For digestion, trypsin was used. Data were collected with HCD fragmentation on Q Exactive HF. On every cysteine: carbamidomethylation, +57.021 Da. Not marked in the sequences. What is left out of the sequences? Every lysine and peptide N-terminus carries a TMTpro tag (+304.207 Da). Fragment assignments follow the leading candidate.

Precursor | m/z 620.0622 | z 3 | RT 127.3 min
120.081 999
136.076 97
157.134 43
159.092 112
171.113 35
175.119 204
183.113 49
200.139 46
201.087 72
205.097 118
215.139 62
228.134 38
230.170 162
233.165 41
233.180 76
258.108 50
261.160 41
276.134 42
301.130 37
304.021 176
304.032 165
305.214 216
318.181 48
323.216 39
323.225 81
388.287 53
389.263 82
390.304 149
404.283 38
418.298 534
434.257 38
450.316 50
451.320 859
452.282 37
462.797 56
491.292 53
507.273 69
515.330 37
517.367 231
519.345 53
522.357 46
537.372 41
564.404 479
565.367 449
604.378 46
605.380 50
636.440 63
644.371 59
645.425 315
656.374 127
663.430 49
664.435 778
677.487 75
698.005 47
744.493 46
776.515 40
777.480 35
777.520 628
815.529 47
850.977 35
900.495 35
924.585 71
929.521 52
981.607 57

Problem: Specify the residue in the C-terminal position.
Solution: Lysine, K.

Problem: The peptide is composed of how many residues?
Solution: Length: 11 residues.

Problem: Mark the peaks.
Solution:
120.08 imm. F
201.09 int. AE
205.10 int. FG
233.17 int. LF-CO
258.11 int. GAE
261.16 int. LF
276.13 int. FGA
305.21 cleaved tag
318.18 int. LFG
390.30 a1+
418.30 b1+
451.32 y1+
537.37 a2+
564.40 y2+
565.37 b2+
636.44 a3+
664.44 b3+
677.49 y3+
777.52 b4+
924.59 b5+
981.61 b6+

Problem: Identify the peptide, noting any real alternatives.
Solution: LFVLFGAEILK (firm)

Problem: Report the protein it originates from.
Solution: Transaldolase (Taldo1, Q9EQS0), residues 87 to 97.

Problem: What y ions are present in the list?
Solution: y1, y2 and y3.

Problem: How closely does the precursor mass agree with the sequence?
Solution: The theoretical m/z is 620.0614, which gives an error of +1.2 ppm.